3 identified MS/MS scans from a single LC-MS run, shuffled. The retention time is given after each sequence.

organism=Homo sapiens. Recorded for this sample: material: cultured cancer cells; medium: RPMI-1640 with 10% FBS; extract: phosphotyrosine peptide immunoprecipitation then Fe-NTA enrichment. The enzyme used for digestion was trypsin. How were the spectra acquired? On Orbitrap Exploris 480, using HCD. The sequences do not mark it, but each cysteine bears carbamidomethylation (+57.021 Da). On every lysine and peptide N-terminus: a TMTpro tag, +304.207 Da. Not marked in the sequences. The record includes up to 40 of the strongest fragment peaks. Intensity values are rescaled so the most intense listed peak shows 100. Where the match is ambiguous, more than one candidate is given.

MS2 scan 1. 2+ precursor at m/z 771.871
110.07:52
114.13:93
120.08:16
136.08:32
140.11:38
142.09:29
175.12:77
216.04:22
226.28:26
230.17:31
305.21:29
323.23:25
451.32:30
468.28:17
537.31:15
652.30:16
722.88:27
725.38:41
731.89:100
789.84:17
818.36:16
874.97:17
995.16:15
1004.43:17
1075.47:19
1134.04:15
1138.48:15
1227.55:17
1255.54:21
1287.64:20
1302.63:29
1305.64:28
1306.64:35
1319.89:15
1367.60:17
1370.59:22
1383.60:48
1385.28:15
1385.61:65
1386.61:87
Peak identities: 175.12 is y1; 818.36 is y6; 1004.43 is y8; 1075.47 is y9; 468.28 is b1; 725.38 is b4; 1255.54 is b8; 1227.55 is a8; 722.88 is precursor-98^2; 136.08 is immonium Y; 216.04 is immonium Y(ph); 305.21 is tag ion
Peptide: YAGEVY(ph)GMIR
How sure: 0.99
RT: 91.3 min

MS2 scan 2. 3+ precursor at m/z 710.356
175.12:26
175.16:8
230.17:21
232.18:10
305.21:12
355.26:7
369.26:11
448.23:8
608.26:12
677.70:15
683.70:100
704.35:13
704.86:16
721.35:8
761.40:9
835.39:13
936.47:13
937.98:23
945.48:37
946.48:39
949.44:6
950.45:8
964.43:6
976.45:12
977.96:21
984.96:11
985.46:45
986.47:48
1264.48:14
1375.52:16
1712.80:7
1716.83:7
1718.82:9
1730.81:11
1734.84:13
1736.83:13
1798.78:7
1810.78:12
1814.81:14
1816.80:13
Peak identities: 175.12 is y1; 448.23 is y3; 608.26 is y4; 721.35 is y5; 835.39 is y6; 964.43 is y7; 1264.48 is y9; 369.26 is b1^2; 704.86 is b6^2; 761.40 is b7^2; 1375.52 is y10-17; 677.70 is precursor-98^3; 704.35 is precursor-18^3; 305.21 is tag ion
Peptide: KQGY(ph)ENLCCLR
How sure: 0.99
RT: 59.2 min

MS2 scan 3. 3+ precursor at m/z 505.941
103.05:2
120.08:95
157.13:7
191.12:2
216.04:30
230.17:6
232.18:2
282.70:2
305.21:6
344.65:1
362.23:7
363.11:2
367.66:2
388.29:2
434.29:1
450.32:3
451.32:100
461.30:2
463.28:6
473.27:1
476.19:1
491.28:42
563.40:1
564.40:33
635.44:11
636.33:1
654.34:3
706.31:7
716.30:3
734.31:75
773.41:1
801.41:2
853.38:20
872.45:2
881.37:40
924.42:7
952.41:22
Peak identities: 451.32 is y1; 564.40 is y2; 282.70 is y2^2; 635.44 is y3; 362.23 is b1; 491.28 is b2; 734.31 is b3; 881.37 is b4; 952.41 is b5; 434.29 is y1-17; 473.27 is b2-18; 716.30 is b3-18; 463.28 is a2; 706.31 is a3; 853.38 is a4; 924.42 is a5; 120.08 is immonium F; 216.04 is immonium Y(ph); 305.21 is tag ion
Peptide: GEY(ph)FAIK
How sure: 0.99
RT: 87.8 min